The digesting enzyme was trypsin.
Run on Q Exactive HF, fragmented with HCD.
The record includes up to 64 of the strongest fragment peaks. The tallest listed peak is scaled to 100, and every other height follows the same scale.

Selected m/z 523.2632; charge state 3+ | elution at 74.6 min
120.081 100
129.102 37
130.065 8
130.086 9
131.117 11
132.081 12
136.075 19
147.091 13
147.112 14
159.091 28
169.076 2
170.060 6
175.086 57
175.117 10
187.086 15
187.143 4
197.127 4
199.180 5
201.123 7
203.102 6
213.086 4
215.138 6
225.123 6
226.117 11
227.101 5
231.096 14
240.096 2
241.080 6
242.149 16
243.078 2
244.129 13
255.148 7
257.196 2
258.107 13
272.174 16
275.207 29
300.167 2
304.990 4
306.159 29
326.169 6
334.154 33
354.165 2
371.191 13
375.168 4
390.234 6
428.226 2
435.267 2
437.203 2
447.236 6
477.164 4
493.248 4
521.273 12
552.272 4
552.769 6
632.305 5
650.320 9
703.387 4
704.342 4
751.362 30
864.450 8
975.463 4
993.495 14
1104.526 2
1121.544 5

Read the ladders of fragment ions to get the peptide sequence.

Neutral mass 1566.768 Da (precursor m/z 523.2632, 3+).

y ions: C-terminus first, starting mass water plus a proton (19.018):
y1 147.112: +128.094 = K
y2 275.207: +128.095 = K
y3 390.234: +115.027 = D
y4 521.273: +131.039 = M
y5 650.320: +129.047 = E
y6 751.362: +101.042 = T
y7 864.450: +113.088 = L/I
y8 993.495: +129.045 = E
y9 1121.544: +128.049 = Q
Spacing between the final y ion and MH+: 446.23 = residues not identified by this step

In the b series, reading runs from the N-terminus and begins at a proton (1.007):
b2 334.154: +333.147 = perhaps F + W (order unknown)
b3 447.236: +113.082 = L/I
b5 704.342: +257.106 = perhaps A + W, or E + Q (order unknown)

What the steps support is [333.147 Da]LQELTEMDKK; they leave the rest open. L is written for L/I.

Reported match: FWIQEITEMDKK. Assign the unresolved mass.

333.147: FW, 333.148 by calculation
Total: 1566.775 Da calculated, 1566.768 Da from the precursor.

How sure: 0.99
Marked peaks: 147.112 is y1; 275.207 is y2; 390.234 is y3; 521.273 is y4; 650.320 is y5; 751.362 is y6; 864.450 is y7; 993.495 is y8; 1121.544 is y9; 334.154 is b2; 447.236 is b3; 704.342 is b5; 129.102 is y1-H2O; 130.086 is y1-NH3; 257.196 is y2-H2O; 632.305 is y5-H2O; 1104.526 is y9-NH3; 552.272 is y9-H2O++; 552.769 is y9-NH3++; 306.159 is a2; 187.143 is internal-IT-CO; 197.127 is internal-IT-H2O; 203.102 is internal-TE-CO; 213.086 is internal-TE-H2O; 215.138 is internal-IT; 231.096 is internal-TE; 240.096 is internal-QE-H2O; 242.149 is internal-IQ; 244.129 is internal-DK; 258.107 is internal-QE; 371.191 is internal-IQE; 375.168 is internal-MDK; 428.226 is internal-WIQ; 477.164 is internal-TEMD; 120.081 is immonium F; 159.091 is immonium W